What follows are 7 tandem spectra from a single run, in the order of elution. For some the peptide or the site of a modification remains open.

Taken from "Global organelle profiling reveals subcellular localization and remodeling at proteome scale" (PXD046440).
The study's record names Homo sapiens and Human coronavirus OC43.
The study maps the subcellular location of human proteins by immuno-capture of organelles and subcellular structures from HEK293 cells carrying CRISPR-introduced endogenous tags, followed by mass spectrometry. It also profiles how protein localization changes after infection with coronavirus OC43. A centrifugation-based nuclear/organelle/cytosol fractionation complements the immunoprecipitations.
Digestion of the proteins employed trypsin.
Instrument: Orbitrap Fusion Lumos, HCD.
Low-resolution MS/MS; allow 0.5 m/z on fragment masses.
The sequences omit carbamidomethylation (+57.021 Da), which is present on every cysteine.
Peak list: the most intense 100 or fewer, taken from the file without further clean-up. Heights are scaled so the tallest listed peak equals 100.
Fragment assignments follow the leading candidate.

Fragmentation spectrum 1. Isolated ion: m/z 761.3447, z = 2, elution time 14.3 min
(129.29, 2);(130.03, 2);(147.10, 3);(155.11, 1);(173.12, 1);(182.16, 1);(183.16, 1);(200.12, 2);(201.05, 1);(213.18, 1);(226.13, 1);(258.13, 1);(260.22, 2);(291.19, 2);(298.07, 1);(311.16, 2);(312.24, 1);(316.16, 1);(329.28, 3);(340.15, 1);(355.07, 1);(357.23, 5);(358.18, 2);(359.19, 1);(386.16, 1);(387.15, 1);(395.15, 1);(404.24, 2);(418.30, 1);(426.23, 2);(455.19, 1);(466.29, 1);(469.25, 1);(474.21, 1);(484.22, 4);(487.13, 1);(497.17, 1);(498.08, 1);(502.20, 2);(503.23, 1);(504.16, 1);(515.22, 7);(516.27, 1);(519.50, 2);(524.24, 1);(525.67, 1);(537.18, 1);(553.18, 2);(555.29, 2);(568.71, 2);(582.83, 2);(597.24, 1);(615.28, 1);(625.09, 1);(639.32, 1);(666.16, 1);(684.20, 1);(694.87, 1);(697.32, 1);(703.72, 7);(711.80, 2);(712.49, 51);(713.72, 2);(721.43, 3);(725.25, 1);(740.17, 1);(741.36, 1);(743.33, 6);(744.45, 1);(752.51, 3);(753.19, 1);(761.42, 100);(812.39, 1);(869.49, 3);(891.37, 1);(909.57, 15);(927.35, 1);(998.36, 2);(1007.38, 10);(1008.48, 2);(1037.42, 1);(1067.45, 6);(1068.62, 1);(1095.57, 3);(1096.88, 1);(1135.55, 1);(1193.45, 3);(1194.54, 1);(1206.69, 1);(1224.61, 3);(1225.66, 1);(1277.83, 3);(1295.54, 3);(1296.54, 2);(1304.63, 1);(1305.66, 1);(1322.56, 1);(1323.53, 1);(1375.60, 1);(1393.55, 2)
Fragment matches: nothing assigned
First choice: none found

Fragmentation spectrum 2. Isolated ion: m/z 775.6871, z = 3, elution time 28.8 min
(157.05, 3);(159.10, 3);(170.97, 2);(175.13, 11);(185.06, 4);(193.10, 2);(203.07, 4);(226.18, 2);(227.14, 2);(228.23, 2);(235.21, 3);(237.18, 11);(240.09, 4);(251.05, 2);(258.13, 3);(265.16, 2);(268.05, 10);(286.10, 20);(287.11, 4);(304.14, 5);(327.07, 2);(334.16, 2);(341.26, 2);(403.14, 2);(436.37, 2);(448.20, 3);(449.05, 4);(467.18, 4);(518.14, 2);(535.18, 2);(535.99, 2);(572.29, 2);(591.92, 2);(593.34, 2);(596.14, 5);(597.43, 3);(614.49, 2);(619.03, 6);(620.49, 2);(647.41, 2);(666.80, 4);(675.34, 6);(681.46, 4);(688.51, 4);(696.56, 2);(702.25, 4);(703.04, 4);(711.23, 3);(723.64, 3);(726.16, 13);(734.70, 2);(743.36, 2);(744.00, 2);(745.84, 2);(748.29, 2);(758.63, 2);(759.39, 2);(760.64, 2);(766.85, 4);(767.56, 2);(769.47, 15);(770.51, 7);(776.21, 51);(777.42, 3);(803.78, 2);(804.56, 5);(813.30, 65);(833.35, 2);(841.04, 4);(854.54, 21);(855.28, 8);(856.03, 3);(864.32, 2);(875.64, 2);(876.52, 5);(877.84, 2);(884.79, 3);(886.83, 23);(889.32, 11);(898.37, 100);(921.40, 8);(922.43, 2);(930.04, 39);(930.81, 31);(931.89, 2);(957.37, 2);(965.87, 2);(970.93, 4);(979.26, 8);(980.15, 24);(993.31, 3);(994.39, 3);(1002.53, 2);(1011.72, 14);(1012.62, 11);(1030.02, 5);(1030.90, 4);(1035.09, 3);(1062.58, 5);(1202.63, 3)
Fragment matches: nothing assigned
First choice: not identified

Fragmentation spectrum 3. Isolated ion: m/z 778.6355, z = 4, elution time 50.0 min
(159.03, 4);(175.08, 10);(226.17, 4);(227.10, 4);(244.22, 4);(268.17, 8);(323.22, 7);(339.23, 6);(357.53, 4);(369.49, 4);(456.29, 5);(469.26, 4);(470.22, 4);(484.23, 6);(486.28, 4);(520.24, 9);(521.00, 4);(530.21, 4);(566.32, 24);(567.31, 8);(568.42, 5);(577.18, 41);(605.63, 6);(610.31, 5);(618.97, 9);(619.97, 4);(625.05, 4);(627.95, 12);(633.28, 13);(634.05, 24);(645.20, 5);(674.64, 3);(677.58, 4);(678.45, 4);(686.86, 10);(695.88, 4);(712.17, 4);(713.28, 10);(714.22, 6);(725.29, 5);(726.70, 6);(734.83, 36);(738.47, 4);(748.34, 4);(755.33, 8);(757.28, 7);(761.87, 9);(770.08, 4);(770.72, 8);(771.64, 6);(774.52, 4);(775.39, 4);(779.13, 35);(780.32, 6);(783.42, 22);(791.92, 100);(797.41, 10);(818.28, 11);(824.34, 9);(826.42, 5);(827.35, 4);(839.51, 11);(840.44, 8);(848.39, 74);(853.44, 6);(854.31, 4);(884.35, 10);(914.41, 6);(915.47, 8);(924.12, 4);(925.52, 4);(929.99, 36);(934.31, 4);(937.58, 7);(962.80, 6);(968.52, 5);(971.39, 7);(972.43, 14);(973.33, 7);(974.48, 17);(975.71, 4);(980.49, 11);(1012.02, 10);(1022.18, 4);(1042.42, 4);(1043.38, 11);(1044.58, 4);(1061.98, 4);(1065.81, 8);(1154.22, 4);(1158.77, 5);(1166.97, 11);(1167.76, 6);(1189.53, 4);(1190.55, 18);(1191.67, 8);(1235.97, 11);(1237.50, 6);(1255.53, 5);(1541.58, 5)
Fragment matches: nothing assigned
First choice: no peptide assigned

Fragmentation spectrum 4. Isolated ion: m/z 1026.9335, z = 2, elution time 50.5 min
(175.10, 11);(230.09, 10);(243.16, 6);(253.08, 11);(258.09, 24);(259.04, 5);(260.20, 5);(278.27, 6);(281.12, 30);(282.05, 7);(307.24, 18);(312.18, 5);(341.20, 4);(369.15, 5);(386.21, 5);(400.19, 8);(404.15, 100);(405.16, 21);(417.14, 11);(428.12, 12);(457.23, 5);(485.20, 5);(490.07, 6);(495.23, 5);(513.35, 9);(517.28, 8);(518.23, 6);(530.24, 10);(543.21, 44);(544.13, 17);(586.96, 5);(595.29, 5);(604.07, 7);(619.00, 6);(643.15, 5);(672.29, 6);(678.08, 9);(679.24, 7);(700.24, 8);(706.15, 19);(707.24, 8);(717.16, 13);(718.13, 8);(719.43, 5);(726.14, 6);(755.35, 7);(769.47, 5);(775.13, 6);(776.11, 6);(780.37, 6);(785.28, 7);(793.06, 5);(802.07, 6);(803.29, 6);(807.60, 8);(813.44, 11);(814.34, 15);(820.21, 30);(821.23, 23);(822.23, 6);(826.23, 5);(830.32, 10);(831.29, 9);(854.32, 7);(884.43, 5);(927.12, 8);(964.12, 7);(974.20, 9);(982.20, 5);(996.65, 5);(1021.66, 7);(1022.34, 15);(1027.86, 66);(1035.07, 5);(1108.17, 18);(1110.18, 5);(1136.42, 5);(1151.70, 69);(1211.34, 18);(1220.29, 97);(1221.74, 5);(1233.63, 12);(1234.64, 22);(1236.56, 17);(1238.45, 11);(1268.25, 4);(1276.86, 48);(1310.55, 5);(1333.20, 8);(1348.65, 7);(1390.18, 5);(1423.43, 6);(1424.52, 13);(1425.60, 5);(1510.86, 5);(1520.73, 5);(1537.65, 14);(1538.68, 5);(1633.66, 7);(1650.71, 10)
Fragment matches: nothing assigned
First choice: unassigned

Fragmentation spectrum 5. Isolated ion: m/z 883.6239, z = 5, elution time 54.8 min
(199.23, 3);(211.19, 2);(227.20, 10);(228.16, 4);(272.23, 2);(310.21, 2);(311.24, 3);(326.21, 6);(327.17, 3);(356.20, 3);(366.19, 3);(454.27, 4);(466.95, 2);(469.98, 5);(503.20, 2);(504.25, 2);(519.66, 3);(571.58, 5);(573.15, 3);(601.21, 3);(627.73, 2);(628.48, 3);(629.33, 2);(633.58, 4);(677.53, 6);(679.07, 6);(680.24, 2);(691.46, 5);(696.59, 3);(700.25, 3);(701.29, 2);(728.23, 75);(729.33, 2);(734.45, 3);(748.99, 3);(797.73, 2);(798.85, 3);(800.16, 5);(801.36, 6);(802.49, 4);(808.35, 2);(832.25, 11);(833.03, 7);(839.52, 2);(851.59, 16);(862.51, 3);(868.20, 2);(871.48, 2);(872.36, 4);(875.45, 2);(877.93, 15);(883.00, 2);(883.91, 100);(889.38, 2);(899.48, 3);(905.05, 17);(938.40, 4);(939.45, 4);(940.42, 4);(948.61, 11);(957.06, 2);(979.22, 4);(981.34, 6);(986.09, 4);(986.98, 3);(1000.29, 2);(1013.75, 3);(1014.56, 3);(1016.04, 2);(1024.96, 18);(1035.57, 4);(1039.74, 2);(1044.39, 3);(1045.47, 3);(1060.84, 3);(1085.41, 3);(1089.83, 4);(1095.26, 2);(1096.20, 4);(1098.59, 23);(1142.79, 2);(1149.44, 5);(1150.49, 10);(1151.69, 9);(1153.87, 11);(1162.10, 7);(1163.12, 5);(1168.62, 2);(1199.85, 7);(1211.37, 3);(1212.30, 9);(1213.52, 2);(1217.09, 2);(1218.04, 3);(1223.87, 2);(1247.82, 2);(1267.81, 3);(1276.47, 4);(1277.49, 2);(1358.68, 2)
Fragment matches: nothing assigned
First choice: no reliable match

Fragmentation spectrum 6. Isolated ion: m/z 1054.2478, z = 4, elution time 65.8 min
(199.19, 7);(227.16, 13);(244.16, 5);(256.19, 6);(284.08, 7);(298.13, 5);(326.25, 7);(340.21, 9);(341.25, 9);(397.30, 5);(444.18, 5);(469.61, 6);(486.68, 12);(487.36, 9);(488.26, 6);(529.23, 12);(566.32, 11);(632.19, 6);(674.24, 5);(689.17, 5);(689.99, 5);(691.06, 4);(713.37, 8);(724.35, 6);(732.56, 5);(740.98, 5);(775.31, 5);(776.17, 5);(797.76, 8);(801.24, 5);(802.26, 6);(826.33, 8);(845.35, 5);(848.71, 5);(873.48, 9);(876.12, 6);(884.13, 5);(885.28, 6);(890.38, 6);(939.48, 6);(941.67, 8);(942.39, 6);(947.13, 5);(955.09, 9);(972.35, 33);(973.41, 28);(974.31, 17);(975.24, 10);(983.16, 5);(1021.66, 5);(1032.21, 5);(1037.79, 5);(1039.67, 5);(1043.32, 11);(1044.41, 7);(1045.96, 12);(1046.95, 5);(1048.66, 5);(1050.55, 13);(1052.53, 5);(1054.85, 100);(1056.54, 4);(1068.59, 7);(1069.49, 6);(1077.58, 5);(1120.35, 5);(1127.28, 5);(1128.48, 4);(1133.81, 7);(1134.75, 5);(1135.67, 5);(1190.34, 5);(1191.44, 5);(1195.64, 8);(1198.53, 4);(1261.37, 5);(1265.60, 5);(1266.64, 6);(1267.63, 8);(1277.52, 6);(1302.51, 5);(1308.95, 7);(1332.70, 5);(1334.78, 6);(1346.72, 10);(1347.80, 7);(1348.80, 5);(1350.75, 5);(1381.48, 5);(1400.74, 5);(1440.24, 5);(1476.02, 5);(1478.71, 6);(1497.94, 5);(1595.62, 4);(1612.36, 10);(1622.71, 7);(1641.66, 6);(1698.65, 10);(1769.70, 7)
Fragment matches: nothing assigned
First choice: none found

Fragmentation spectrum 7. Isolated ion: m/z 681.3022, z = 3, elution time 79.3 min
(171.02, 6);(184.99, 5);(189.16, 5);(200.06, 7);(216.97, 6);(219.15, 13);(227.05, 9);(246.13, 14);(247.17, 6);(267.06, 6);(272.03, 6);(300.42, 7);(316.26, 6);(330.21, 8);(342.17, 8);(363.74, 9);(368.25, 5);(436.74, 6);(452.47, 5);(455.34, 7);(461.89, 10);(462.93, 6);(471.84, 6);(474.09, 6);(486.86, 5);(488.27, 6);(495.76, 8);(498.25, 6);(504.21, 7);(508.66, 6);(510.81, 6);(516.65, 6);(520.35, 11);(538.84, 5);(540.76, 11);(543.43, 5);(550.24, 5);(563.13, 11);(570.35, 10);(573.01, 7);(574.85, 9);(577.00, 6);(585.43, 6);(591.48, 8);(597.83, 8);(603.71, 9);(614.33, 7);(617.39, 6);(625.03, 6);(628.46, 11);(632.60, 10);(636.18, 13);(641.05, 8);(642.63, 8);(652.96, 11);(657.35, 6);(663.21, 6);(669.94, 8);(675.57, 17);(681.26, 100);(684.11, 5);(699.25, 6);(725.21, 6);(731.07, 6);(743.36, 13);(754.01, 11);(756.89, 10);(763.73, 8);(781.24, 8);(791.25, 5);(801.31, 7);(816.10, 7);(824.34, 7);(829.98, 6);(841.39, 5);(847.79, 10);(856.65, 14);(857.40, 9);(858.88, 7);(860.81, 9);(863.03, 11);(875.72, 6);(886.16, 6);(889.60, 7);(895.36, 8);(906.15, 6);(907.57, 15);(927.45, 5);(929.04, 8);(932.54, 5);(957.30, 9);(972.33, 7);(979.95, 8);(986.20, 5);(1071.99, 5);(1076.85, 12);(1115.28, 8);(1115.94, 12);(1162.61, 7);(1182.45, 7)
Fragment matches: nothing assigned
First choice: no reliable match